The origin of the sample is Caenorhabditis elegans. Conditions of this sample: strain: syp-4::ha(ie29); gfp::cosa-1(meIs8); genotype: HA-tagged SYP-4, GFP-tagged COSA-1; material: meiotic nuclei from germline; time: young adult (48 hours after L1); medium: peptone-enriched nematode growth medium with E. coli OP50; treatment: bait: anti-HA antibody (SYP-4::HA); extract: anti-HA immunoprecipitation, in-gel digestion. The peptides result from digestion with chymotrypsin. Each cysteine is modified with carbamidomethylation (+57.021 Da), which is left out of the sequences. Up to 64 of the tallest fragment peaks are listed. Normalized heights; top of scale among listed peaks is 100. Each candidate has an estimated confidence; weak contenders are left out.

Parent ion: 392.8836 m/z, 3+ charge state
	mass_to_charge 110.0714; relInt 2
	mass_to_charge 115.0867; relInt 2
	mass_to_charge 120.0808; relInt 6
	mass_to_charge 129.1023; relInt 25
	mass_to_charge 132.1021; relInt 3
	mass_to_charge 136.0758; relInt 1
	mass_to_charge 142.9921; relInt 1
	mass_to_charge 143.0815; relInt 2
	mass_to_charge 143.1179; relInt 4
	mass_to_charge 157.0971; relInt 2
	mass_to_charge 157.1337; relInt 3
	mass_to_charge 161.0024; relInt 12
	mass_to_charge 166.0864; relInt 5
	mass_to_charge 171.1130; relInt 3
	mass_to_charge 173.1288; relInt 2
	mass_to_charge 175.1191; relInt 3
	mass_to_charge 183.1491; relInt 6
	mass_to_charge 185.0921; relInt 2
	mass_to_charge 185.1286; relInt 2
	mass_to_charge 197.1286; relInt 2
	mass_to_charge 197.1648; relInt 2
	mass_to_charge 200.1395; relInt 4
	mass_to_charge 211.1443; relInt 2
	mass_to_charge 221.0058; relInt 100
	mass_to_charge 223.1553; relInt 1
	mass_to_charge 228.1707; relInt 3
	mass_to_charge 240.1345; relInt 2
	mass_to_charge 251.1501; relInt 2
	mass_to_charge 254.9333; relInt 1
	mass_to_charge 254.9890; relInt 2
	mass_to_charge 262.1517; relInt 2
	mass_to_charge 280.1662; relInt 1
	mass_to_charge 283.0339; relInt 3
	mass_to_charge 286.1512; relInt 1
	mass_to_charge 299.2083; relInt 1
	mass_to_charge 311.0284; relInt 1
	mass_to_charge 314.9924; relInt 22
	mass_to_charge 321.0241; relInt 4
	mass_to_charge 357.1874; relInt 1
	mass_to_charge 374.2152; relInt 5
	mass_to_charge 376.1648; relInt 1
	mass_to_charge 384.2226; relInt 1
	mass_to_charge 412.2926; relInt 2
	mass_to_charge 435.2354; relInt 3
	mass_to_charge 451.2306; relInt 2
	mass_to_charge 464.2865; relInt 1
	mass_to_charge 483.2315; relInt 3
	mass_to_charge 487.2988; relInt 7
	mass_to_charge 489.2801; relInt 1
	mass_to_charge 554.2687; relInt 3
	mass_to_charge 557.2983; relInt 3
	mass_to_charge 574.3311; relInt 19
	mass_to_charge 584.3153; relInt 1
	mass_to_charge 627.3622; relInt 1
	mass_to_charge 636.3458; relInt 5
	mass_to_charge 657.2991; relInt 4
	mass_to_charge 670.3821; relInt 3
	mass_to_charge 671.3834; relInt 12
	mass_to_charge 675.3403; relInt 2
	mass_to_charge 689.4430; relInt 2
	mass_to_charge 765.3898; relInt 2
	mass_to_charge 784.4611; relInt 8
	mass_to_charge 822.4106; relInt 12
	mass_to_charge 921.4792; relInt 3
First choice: IAAVGEGKERF [good]
Modified residues: none
Molecular formula: C52H85N15O16
Mass error: -0.8 ppm
Bonds covered: 7 of 10
Taxon: Caenorhabditis elegans
Observed mass: 1175.629 Da
Termini: one end was not made by the enzyme
Order not shown by the fragments: I1-A2, G7-K8, E9-R10
Explained peaks: 166.0864 y1 +F, 451.2306 y3 +ER, 636.3458 y5 +GK, 765.3898 y6 +E, 822.4106 y7 +G, 921.4792 y8 +V, 185.1286 b2 +IA, 157.1337 a2, 228.1707 a3, 120.0808 immonium F